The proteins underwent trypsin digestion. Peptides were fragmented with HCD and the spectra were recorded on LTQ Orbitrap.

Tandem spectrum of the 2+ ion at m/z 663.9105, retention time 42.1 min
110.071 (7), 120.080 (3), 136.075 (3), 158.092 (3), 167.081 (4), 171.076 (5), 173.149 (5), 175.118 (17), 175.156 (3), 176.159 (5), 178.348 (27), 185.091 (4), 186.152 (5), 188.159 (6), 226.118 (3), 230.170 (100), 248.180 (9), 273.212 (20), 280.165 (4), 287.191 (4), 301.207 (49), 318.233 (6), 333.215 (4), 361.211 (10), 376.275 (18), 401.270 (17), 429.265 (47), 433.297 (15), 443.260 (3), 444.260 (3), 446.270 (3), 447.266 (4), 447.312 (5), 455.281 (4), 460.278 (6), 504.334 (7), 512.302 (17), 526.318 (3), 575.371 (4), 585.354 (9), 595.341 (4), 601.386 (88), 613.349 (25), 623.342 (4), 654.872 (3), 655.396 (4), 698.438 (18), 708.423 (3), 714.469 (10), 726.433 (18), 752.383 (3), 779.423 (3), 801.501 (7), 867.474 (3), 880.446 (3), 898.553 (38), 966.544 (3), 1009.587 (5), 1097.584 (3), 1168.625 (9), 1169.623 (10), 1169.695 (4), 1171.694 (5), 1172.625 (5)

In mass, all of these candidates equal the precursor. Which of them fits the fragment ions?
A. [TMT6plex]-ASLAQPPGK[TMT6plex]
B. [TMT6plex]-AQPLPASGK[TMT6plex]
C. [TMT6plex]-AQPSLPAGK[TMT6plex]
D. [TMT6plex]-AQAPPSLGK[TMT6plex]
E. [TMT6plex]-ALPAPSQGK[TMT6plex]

Answer: C

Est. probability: 0.99
Fragment annotation: internal PS-H2O at 167.081 | internal PS at 185.091 | internal QP at 226.118 | intact tag at 230.170 | a1 at 273.212 | b1 at 301.207 | y1 at 376.275 | a2 at 401.270 | b2 at 429.265 | y2 at 433.297 | y3 at 504.334 | b3 at 526.318 | a4 at 585.354 | b4-H2O at 595.341 | y4 at 601.386 | b4 at 613.349 | precursor-NH3^2+ at 655.396 | a5 at 698.438 | b5-H2O at 708.423 | y5 at 714.469 | b5 at 726.433 | y6 at 801.501 | y7 at 898.553 | y8-NH3 at 1009.587